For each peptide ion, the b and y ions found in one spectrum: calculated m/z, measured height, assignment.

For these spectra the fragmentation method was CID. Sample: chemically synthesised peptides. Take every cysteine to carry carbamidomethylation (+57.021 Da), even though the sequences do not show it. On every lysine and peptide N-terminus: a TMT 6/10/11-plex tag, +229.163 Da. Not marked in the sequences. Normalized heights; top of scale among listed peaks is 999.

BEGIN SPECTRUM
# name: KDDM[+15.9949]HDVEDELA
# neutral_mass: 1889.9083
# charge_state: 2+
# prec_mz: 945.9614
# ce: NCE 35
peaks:
587.428   70 <b1>
608.805   400 <b6++>
658.339   160 <b7++>
675.320   30 <y6>
702.455   290 <b2>
722.861   240 <b8++>
780.374   999 <b9++>
790.346   20 <y7>
817.482   589 <b3>
844.896   889 <b10++>
901.438   639 <b11++>
927.405   90 <y8>
964.517   20 <b4>
1074.441   170 <y9>
1101.576   50 <b5>
1189.468   80 <y10>
1216.603   90 <b6>
1304.495   10 <y11>
1315.672   10 <b7>
END SPECTRUM

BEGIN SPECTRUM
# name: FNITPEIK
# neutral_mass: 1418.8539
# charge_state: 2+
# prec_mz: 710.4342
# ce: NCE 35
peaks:
376.276   500 <y1>
377.239   370 <b1>
489.360   679 <y2>
491.282   729 <b2>
604.366   899 <b3>
618.402   90 <y3>
715.455   999 <y4>
816.503   829 <y5>
929.587   210 <y6>
931.509   430 <b6>
1043.630   370 <y7>
1044.593   370 <b7>
END SPECTRUM

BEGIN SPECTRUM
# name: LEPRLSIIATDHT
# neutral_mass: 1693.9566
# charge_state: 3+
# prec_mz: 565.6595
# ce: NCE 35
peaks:
257.124   30 <y2>
343.254   20 <b1>
363.229   30 <b4++>
463.287   10 <b6++>
472.297   679 <b2>
473.199   150 <y4>
519.829   90 <b7++>
544.236   180 <y5>
576.371   40 <b8++>
612.341   769 <y11++>
657.320   10 <y6>
662.414   30 <b10++>
719.927   999 <b11++>
770.404   30 <y7>
788.456   30 <b12++>
END SPECTRUM

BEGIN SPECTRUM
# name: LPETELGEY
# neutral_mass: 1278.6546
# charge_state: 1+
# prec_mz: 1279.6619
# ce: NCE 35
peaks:
569.350   130 <b3>
610.272   10 <y5>
670.397   70 <b4>
711.320   90 <y6>
799.440   440 <b5>
912.524   380 <b6>
937.415   470 <y8>
969.545   220 <b7>
1098.588   999 <b8>
END SPECTRUM

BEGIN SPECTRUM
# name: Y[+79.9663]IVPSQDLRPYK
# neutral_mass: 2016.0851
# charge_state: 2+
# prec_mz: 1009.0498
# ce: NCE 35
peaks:
376.276   70 <y1>
473.200   100 <b1>
539.339   10 <y2>
586.284   180 <b2>
618.351   30 <y8++>
636.392   260 <y3>
666.877   50 <y9++>
685.352   500 <b3>
716.411   20 <y10++>
772.954   20 <y11++>
782.405   20 <b4>
792.493   80 <y4>
821.416   10 <b11++>
869.437   20 <b5>
905.577   999 <y5>
997.496   20 <b6>
1020.604   50 <y6>
1112.523   669 <b7>
1148.662   30 <y7>
1225.607   50 <b8>
1235.695   20 <y8>
1332.747   579 <y9>
1381.708   170 <b9>
1431.816   70 <y10>
1544.900   50 <y11>
1641.824   40 <b11>
END SPECTRUM

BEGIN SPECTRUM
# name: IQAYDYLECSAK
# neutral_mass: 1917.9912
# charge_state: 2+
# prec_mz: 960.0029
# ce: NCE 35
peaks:
343.254   160 <b1>
376.276   150 <y1>
447.313   90 <y2>
471.313   270 <b2>
534.345   110 <y3>
542.350   210 <b3>
694.376   350 <y4>
705.413   160 <b4>
788.879   20 <y11++>
820.440   999 <b5>
823.418   230 <y5>
936.502   220 <y6>
983.504   180 <b6>
1096.588   180 <b7>
1099.566   849 <y7>
1214.592   260 <y8>
1225.630   260 <b8>
1377.656   240 <y9>
1385.661   60 <b9>
1448.693   230 <y10>
1472.693   50 <b10>
1543.730   70 <b11>
1576.751   220 <y11>
END SPECTRUM

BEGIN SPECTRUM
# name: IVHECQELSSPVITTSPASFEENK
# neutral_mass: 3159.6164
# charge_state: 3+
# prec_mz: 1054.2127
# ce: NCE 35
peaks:
343.254   21 <b1>
376.276   114 <y1>
442.323   21 <b2>
490.319   73 <y2>
563.282   83 <b7++>
575.801   104 <y8++>
579.382   52 <b3>
619.361   229 <y3>
619.824   62 <b8++>
663.340   42 <b9++>
669.841   42 <y10++>
706.856   166 <b10++>
708.424   83 <b4>
720.364   62 <y11++>
748.404   156 <y4>
755.382   31 <b11++>
776.906   52 <y12++>
804.916   541 <b12++>
826.441   21 <y13++>
861.458   437 <b13++>
868.455   21 <b5>
874.967   219 <y14++>
895.472   135 <y5>
911.982   291 <b14++>
918.483   94 <y15++>
962.506   73 <b15++>
982.504   146 <y6>
996.513   500 <b6>
1006.022   323 <b16++>
1018.541   270 <y17++>
1090.067   52 <b18++>
1125.556   62 <b7>
1133.583   94 <b19++>
1147.092   10 <y19++>
1150.594   999 <y8>
1207.117   52 <b20++>
1227.107   21 <y20++>
1237.626   375 <y9>
1238.640   291 <b8>
1271.638   83 <b21++>
1325.672   94 <b9>
1336.160   42 <b22++>
1338.674   219 <y10>
1393.181   42 <b23++>
1412.704   114 <b10>
1439.722   291 <y11>
1552.806   83 <y12>
1608.825   31 <b12>
1651.874   10 <y13>
1721.909   31 <b13>
1748.927   62 <y14>
1822.957   21 <b14>
1922.991   21 <y16>
1924.005   21 <b15>
END SPECTRUM

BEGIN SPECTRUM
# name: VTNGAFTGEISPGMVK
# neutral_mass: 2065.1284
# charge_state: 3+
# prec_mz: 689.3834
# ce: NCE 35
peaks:
303.696   15 <y3++>
329.239   15 <b1>
376.276   403 <y1>
380.733   522 <y5++>
424.249   283 <y6++>
430.286   30 <b2>
475.344   537 <y2>
480.791   75 <y7++>
544.329   134 <b3>
545.312   75 <y8++>
573.823   15 <y9++>
601.351   75 <b4>
606.385   134 <y3>
624.347   30 <y10++>
663.406   179 <y4>
672.388   209 <b5>
733.400   30 <y12++>
760.459   999 <y5>
761.910   358 <y13++>
819.456   164 <b6>
847.491   731 <y6>
869.456   15 <y15++>
920.504   89 <b7>
960.575   60 <y7>
977.525   30 <b8>
1089.618   30 <y8>
1106.568   224 <b9>
1219.652   224 <b10>
1306.684   224 <b11>
END SPECTRUM